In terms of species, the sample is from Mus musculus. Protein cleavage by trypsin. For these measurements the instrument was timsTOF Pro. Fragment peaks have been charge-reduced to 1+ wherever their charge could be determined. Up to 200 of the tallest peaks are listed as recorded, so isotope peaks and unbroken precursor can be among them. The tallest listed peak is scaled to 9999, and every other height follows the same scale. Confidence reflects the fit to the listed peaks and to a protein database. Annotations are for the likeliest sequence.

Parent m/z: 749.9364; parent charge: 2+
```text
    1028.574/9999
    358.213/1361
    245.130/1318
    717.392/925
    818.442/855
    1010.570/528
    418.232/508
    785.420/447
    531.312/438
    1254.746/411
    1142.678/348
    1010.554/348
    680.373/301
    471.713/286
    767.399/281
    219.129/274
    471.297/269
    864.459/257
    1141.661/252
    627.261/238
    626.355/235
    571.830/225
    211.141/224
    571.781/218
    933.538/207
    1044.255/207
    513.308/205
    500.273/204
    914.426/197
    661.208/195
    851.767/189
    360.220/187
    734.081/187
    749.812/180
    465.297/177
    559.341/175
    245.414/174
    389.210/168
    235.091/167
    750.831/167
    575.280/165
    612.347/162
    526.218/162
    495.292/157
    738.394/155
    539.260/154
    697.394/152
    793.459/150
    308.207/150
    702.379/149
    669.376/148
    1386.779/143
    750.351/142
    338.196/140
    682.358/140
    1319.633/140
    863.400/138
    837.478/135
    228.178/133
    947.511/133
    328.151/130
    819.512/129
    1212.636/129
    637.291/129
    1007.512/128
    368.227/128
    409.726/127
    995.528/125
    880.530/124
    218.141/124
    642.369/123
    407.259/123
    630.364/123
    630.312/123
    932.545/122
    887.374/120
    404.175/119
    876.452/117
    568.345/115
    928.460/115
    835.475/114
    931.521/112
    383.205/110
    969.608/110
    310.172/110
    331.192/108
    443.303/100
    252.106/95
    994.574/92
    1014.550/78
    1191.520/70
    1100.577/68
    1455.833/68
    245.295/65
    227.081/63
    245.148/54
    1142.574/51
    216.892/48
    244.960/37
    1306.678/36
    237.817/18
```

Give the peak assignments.
mz,ion
331.192,y3 +SPK
418.232,y4 +S
531.312,y5 +L
717.392,y6 +W
818.442,y7 +T
409.726,y7 2+
931.521,y8 +L
1028.574,y9 +P
1141.661,y10 +L
1254.746,y11 +L
245.130,b2 +LM
358.213,b3 +L
471.297,b4 +L
568.345,b5 +P
513.308,y5-H2O
1010.570,y9-H2O
443.303,a4

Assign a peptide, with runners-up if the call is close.
LMLLPLTWLSSPK, probability 99%

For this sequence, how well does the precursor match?
Using the theoretical m/z of 749.9387, one obtains an error of -3.1 ppm.

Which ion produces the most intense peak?
m/z 1028.574 represents y9, namely the last 9 residues (PLTWLSSPK), charge 1+.